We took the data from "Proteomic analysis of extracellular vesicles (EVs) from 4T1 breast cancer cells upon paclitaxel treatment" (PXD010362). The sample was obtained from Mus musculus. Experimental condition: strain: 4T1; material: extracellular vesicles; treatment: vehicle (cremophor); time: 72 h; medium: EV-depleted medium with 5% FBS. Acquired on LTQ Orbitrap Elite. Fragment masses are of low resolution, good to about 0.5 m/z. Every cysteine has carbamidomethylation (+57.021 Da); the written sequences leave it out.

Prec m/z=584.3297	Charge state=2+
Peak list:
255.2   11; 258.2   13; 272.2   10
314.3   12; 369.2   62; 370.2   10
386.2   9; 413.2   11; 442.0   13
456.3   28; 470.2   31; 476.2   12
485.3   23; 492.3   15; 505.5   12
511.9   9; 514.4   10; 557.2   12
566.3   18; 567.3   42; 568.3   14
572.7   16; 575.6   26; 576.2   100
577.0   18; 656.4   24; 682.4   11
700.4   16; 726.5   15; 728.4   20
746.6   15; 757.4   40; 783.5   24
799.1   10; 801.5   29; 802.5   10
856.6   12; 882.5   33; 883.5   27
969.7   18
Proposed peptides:
1) [+42.0106]-RSTVLIKT[+79.9663]K [uncertain]
2) HTFVSKRHR [outside chance]
More than one sequence is compatible with the scan.
Observed mass: 1166.645 Da
Interpreted peaks (first sequence): y3 456.3, y5 682.4, y7 882.5, y7^2 442.0, y8 969.7, b3-18 369.2, a2 258.2, precursor-18^2 575.6, precursor-17^2 576.2